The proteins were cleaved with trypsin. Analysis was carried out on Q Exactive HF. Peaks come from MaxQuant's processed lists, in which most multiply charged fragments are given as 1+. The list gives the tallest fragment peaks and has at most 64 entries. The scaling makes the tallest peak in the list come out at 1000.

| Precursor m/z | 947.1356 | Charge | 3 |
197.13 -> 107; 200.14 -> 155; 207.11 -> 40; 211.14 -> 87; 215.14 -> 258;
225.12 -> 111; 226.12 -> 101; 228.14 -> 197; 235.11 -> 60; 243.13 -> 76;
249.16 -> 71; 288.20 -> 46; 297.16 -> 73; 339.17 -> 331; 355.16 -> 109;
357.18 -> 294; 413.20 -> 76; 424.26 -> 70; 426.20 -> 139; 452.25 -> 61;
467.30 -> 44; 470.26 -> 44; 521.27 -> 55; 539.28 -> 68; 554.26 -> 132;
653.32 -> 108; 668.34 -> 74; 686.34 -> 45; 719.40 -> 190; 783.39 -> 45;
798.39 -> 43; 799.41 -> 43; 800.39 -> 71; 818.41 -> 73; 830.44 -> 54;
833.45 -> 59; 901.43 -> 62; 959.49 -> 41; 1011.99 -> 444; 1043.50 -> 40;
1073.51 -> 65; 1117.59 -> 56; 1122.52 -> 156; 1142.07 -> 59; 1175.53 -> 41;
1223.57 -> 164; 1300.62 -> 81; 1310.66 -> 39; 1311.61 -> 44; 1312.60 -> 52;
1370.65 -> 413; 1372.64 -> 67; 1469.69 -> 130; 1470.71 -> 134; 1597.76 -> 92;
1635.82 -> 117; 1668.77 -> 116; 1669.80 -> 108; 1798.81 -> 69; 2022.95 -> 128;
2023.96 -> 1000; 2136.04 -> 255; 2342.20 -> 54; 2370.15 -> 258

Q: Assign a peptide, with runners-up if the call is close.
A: EINISFLPQEAQVFTC(cam)ENPEAFKK (very high)

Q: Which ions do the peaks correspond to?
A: 200.14: internal IN-CO; 207.11: internal SF-CO; 211.14: internal LP; 215.14: a2; 225.12: b2-H2O; 226.12: internal PQ; 228.14: internal IN; 235.11: internal SF; 243.13: b2; 339.17: b3-H2O; 355.16: internal PQE; 357.18: b3; 426.20: internal PQEA; 452.25: b4-H2O; 470.26: b4; 539.28: b5-H2O; 554.26: internal PQEAQ; 653.32: internal PQEAQV; 686.34: b6-H2O; 719.40: y6; 833.45: y7; 1011.99: y17^2; 1122.52: y9; 1142.07: y19^2; 1223.57: y10; 1370.65: y11; 1469.69: y12; 1470.71: y12 13C; 1597.76: y13; 1668.77: y14; 2022.95: y17; 2136.04: y18; 2370.15: y20

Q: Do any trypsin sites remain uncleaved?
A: 1 found, after K23.

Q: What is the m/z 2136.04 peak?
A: The identity of the m/z 2136.04 peak is y18: the last 18 residues (LPQEAQVFTCENPEAFKK), charge 1+.